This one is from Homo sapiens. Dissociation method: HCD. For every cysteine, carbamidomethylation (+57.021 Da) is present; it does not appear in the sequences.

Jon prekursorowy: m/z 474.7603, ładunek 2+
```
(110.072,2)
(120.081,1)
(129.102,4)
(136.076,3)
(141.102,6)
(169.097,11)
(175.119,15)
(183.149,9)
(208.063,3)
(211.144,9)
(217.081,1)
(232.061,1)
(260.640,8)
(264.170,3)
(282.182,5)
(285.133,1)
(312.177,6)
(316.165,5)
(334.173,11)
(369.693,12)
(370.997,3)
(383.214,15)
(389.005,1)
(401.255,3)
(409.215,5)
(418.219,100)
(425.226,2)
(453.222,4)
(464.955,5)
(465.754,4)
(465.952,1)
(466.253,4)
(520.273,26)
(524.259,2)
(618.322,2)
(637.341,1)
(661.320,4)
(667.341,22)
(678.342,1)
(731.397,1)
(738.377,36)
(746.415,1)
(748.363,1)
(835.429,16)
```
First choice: LPAFHAHR
Match probability: 99%
Formula: C44H65N15O9 | Matched intensity: 89% | Bond coverage: 7 of 7 | Source protein: Cytochrome P450 2E1 (CYP2E1, P05181) | Position in protein: 103-110 | Taxon: Homo sapiens | Precursor neutral mass: 947.506 Da | Residues the ladder does not order: none
What each peak is: H immonium = 110.072, F immonium = 120.081, internal PA-CO = 141.102, internal PA = 169.097, y1 = 175.119, a2 = 183.149, b2 = 211.144, y4(2+) = 260.640, b3-H2O = 264.170, b3 = 282.182, internal FH = 285.133, y2 = 312.177, internal PAF = 316.165, y5(2+) = 334.173, y6(2+) = 369.693, y3 = 383.214, y7(2+) = 418.219, internal PAFH = 453.222, precursor-H2O(2+) = 465.754, precursor-H2O(2+) 13C = 466.253, y4 = 520.273, internal PAFHA = 524.259, b6 = 637.341, internal PAFHAH = 661.320, y5 = 667.341, y6 = 738.377, y7 = 835.429